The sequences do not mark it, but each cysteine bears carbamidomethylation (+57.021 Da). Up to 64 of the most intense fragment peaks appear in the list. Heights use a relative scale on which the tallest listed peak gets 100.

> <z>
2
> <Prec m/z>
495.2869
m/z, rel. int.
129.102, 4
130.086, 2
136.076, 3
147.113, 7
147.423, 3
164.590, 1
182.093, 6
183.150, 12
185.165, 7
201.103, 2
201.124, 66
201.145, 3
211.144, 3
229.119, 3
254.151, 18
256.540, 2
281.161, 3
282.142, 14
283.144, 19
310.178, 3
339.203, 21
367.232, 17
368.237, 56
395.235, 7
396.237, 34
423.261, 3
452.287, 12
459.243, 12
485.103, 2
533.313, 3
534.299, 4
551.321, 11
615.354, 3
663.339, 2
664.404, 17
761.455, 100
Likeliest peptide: DLPIQLYK [secure, 99%]
Elemental formula: C47H76N10O13
Error: -0.1 ppm
Explained intensity: 57%
Bonds covered: 6 of 7
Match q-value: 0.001
Protein: Box C/D snoRNA protein 1 (LOC113493685, A0A7E5VGN8)
Residues: 105-112
Species: Trichoplusia ni
Matched peaks:
- 129.10: y1-H2O
- 130.09: y1-NH3
- 136.08: imm Y
- 147.11: y1
- 183.15: int(LP-CO)
- 201.12: a2
- 211.14: int(LP)
- 229.12: b2
- 310.18: y2
- 339.20: int(PIQ)
- 423.26: y3
- 452.29: int(LPIQ)
- 533.31: y4-H2O
- 534.30: y4-NH3
- 551.32: y4
- 615.35: int(PIQLY)
- 664.40: y5
- 761.46: y6

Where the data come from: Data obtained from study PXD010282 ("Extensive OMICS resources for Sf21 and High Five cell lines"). Species listed for the study: Spodoptera frugiperda and Trichoplusia ni. Protease: trypsin. Fragment m/z values are singly charged equivalents where a charge could be assigned, and as recorded otherwise.